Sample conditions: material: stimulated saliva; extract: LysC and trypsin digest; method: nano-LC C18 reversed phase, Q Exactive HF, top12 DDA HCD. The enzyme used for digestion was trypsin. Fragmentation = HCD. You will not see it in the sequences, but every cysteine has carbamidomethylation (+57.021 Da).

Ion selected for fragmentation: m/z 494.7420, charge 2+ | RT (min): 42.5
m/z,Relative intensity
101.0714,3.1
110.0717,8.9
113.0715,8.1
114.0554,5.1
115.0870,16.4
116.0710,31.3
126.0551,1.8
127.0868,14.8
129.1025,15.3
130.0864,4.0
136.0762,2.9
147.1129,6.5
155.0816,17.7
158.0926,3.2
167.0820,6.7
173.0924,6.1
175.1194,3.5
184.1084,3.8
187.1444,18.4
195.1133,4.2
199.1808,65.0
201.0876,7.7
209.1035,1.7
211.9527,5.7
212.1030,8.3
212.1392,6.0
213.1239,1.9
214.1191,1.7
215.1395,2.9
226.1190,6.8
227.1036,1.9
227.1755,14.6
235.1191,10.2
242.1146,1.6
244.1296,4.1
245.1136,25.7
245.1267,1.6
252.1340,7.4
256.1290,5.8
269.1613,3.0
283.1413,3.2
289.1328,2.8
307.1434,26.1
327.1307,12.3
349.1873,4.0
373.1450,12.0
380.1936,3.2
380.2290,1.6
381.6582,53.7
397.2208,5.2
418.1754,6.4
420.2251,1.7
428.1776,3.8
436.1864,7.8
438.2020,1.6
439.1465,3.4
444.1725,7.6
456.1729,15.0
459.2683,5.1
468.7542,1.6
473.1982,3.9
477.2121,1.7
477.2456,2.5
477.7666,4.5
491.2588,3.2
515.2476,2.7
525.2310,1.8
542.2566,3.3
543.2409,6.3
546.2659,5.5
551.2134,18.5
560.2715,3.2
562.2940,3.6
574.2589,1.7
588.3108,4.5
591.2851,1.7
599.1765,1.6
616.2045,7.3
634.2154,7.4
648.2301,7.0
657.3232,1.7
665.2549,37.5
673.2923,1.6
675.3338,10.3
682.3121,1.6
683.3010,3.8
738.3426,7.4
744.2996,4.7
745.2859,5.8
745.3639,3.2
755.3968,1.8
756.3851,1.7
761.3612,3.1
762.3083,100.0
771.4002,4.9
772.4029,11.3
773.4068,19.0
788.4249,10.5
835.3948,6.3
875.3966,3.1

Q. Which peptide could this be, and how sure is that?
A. ILPNDECK, almost certain, 99%

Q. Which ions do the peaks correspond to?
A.
129.1025 y(1)-H2O
130.0864 y(1)-NH3
147.1129 y(1)
184.1084 int PN-CO
199.1808 a(2)
212.1030 int PN
227.1755 b(2)
289.1328 y(2)-H2O
307.1434 y(2)
327.1307 int PND
373.1450 y(6)-NH3++
381.6582 y(6)++
418.1754 y(3)-H2O
436.1864 y(3)
438.2020 y(7)++
456.1729 int PNDE
551.2134 y(4)
616.2045 int PNDEC
648.2301 y(5)-NH3
665.2549 y(5)
744.2996 y(6)-H2O
745.2859 y(6)-NH3
762.3083 y(6)
875.3966 y(7)

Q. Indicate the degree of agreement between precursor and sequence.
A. The theoretical m/z is 494.7420, which gives an error of -0.1 ppm.

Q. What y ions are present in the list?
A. y1, y2, y3, y4, y5, y6 and y7.

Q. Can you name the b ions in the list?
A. b2.